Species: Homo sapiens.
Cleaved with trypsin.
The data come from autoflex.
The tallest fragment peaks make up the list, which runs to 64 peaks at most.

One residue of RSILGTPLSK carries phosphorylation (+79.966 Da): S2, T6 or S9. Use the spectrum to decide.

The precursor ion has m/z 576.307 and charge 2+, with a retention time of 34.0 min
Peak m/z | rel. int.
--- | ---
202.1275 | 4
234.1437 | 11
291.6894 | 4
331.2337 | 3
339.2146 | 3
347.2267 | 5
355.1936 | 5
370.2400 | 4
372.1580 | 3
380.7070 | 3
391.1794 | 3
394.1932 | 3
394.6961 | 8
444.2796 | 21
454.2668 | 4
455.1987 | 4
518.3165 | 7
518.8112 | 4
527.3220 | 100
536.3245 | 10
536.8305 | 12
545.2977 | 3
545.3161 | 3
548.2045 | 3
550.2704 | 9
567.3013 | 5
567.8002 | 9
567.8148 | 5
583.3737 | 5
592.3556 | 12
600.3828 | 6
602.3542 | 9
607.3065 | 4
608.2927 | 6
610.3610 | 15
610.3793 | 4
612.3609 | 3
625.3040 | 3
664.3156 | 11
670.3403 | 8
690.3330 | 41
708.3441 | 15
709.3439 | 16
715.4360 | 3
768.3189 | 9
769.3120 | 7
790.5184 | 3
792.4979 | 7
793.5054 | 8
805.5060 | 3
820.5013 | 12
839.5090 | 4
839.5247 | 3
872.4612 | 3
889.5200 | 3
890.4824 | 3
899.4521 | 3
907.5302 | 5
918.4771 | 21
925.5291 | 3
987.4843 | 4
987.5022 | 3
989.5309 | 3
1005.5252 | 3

S2, not T6, is consistent with b4+ at 550.2704, y6+ at 602.3542 and b5+ at 607.3065. The ions y4+ at 444.2796, b6+ at 708.3441 and b8+ at 918.4771 fit S2 and not S9. So it is S2: RS[Phospho]ILGTPLSK.

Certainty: almost certain, 99%
Fragment matches: 527.3220 = precursor-H3PO4++, 690.3330 = b6-H2O+, 918.4771 = b8+, 444.2796 = y4+, 708.3441 = b6+, 610.3610 = b6-H3PO4+, 820.5013 = b8-H3PO4+, 234.1437 = y2+, 567.8002 = precursor-NH3++, 602.3542 = y6+, 550.2704 = b4+, 394.6961 = b7-NH3++, 567.3013 = precursor-H2O++, 907.5302 = b9-H3PO4+, 347.2267 = y3+, 454.2668 = b9-H3PO4++, 607.3065 = b5+, 339.2146 = b3-H3PO4+, 987.5022 = b9-H2O+, 1005.5252 = b9+, 715.4360 = y7+, 890.4824 = a8+, 394.1932 = b7-H2O++